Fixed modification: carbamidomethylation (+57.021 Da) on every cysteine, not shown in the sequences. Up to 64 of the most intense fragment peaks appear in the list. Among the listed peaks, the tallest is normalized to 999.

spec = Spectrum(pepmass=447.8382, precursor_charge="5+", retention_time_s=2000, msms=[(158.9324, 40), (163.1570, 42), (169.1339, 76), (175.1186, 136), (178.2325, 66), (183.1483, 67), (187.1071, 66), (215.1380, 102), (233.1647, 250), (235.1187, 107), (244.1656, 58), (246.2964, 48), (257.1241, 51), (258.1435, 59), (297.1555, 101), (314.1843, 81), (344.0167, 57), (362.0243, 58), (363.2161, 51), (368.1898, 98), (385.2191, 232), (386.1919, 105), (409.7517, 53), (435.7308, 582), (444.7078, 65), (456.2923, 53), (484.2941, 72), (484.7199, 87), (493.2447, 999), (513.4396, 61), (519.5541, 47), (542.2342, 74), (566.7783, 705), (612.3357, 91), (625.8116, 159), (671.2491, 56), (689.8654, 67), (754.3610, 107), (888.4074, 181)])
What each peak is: 888.41: y7+, 444.71: y7++, 625.81: y10++, 689.87: y11++, 314.18: b3+, 385.22: b4+, 484.29: b5+, 258.14: y2-H2O+, 297.16: b3-NH3+, 368.19: b4-NH3+, 456.29: a5+, 257.12: internal-GQA, 363.22: internal-KPH
Proposed peptide: KGQAVELMKPHKPDREDEK, 0.90
Precursor mass error: +3.1 ppm
Matched intensity: 23%

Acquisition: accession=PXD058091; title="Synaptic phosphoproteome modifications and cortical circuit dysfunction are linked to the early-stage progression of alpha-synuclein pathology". The biological material was derived from Mus musculus. The sample: strain: C57; material: sensorimotor cortex homogenate; treatment: alpha-synuclein preformed fibrils; time: 3 months post-injection; extract: phosphopeptide enrichment (PolyMAC). Protease used: trypsin. The fragmentation method was HCD, and the measurements were made on Orbitrap Fusion Lumos.